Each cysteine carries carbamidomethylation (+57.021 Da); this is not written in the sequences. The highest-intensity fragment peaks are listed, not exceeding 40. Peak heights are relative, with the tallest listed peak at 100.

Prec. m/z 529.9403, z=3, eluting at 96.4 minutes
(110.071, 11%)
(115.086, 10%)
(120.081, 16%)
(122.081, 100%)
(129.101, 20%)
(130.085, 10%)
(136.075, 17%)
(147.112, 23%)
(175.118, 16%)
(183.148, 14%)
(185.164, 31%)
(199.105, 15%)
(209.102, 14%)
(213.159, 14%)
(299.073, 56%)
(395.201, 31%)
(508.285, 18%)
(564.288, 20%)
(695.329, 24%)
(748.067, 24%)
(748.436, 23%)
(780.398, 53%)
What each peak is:
- Imm-H, 110.071
- Imm-Y, 136.075
- y_1, 175.118
- b_2, 209.102
- y_3, 395.201
- y_4, 508.285
- b_6, 564.288
- b_7, 695.329
- y_7, 780.398
Rank 1: AHAVGQMLGNTLYGR (0.99)
Chemical formula: C68H110N22O20S
Monoisotopic mass: 1586.7987 Da
Share of listed intensity explained: 36%
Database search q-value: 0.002
Neutral mass: 1586.799 Da
Order not fixed by the main ion series: A1-H2, A3-Q6, G9-T11, Y13-G14

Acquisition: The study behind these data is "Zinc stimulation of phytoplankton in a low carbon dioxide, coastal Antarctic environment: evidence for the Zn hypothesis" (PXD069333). Experimental condition: organism: marine phytoplankton community (marine metagenome); material: seawater particulate biomass on GFF filter; setting: coastal Antarctic surface ocean, shipboard incubation; treatment: iron. Protease for the digest: trypsin. Instrument used: Orbitrap Fusion.